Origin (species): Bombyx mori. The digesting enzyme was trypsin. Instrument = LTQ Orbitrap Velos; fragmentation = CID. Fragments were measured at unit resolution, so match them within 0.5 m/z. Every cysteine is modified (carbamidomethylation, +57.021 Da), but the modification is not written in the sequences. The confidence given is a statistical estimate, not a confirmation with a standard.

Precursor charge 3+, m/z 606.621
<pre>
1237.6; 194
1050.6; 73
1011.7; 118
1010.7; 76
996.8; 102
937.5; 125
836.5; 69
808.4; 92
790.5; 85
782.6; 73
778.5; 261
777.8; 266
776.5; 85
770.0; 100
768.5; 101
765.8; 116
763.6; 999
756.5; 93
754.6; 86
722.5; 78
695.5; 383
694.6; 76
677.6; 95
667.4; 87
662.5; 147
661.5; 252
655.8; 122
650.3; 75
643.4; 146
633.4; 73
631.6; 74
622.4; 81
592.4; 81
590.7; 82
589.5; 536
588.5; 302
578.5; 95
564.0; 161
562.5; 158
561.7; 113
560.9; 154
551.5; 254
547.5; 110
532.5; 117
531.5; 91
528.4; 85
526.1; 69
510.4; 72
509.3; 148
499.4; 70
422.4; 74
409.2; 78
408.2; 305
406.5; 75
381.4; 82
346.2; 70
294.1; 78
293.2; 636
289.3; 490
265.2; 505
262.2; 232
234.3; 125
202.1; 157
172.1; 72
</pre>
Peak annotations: y_12++ 763.6 | b_2+ 293.2 | a_2+ 265.2 | y_2+ 289.3 | b_5+ 695.5 | b_3+ 408.2 | y_9++ 562.5 | b_4+ 509.3 | b_7+ 937.5 | y_10++ 655.8 | b_12++ 765.8 | y_6+ 768.5 | b_12-H2O++ 756.5 | b_6+ 808.4 | a_5+ 667.4 | y_12-H2O++ 754.6 | b_6-H2O+ 790.5 | b_3+ isotope 409.2 | y_8+ 1010.7 | y_5+ 631.6 | b_8+ 1050.6 | b_8++ 526.1
ID: YEDTWLELHVQDNR
Posterior probability: 99%
Share of listed intensity explained: 47%
Source protein: RING finger protein 17 (A0A8R2AQT8)
Taxon: Bombyx mori
Measured neutral mass: 1816.841 Da